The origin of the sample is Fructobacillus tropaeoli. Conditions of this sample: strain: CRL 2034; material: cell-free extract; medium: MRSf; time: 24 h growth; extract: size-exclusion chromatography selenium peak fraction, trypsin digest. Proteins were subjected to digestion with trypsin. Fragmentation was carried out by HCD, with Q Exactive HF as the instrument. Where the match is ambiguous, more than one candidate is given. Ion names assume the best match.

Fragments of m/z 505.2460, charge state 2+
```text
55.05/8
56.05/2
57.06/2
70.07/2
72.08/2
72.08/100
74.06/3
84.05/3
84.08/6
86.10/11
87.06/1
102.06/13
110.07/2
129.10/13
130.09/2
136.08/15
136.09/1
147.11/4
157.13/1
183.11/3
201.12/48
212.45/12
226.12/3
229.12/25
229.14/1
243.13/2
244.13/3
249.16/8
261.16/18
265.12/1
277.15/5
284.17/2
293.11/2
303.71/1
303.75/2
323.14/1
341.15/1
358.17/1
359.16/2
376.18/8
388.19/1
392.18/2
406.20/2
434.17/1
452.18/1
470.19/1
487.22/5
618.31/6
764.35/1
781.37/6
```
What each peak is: 72.08 [imm(V)]; 201.12 [a2]; 229.12 [b2]; 261.16 [y2]; 136.08 [imm(Y)]; 129.10 [y1-H2O]; 102.06 [imm(E)]; 86.10 [imm(L/I)]; 249.16 [internal YL-CO]; 376.18 [y3]; 781.37 [y6]; 618.31 [y5]; 84.08 [imm(K-NH3)]; 277.15 [internal YL]; 487.22 [y4-H2O]; 147.11 [y1]; 244.13 [y2-NH3]; 84.05 [imm(E-H2O)]; 130.09 [y1-NH3]; 293.11 [internal EY]; 406.20 [internal EYL]; 243.13 [internal LE]; 392.18 [b3]; 359.16 [y3-NH3]; 265.12 [internal EY-CO]; 764.35 [y6-NH3]; 388.19 [internal EYL-H2O]; 87.06 [imm(N)]
Sequence: VEYLEDNK
Posterior probability: 98%
Modifications: none; Elemental formula: C44H68N10O17; Error: +1.0 ppm; Bond coverage: 5 of 7; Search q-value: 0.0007; Source protein: Small ribosomal subunit protein uS8 (rpsH, A0A3F3HFK0); Organism: Fructobacillus tropaeoli